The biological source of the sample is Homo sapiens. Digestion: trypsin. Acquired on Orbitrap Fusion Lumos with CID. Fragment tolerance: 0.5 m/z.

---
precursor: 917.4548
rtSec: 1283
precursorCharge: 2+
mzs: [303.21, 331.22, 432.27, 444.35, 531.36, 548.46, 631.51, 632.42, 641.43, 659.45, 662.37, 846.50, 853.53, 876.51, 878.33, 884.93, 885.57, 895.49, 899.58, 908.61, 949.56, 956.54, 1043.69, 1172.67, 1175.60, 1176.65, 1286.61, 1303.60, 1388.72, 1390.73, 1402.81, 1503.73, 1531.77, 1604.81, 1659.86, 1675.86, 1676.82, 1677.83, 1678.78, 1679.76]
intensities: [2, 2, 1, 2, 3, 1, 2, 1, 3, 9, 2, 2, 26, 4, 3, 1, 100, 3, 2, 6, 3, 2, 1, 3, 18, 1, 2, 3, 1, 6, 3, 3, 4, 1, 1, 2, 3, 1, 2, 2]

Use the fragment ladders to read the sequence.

The precursor ion (m/z 917.4548, charge 2+) has a neutral mass of 1832.895 Da.

y series from the C-terminal end, starting value H2O + H+ (19.018):
y ion 432.27: +413.25 = a stretch that the mass alone does not identify
y ion 662.37: +230.10 = a gap that fits D + D, or E + T, or M + V (order open)
y ion 878.33: +215.96 = a gap that fits D + T, or E + S (order open)
y ion 949.56: +71.23 = A
y ion 1175.60: +226.04 = a gap that fits E + P, or L/I + L/I (order open)
y ion 1303.60: +128.00 = Q
y ion 1390.73: +87.13 = S
y ion 1503.73: +113.00 = L/I
The gap from the last y ion to the whole peptide (MH+) is 330.17, which corresponds to T with the terminal +229.16

Start at 1.007 (a proton) and follow the b series from the N-terminus:
b1 331.22: +330.21 = T with the terminal +229.16
b2 444.35: +113.13 = L/I
b3 531.36: +87.01 = S
b4 659.45: +128.09 = Q
b6 885.57: +226.12 = a gap that fits E + P, or L/I + L/I (order open)
b7 956.54: +70.97 = A
b8 1043.69: +87.15 = S
b9 1172.67: +128.98 = E
b11 1402.81: +230.14 = a gap that fits D + D, or E + T, or M + V (order open)
b12 1531.77: +128.96 = E
b13 1659.86: +128.09 = Q
End of the b ladder to MH+ - H2O: 156.03 = R

That gives (tmt)-TLSQ<226.12>ASE<230.14>EQR; these steps do not settle the rest. Any L could be I.

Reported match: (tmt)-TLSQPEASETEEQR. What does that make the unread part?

Gap 226.12 -> PE (226.095)
Gap 230.14 -> TE (230.090)
The peptide's calculated mass is 1832.895 Da.

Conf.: 0.99
Fragment assignments: b6 885.57; y10 1175.60; b4 659.45; y12 1390.73; p-H2O++ 908.61; b12 1531.77; y13 1503.73; y8 949.56; b3 531.36; b4-H2O 641.43; b9 1172.67; b11 1402.81; y11 1303.60; y7 878.33; b2 444.35; y5 662.37; a4 631.51; b7 956.54; b1 331.22; b13 1659.86; y3 432.27; b8 1043.69; y10 iso1 1176.65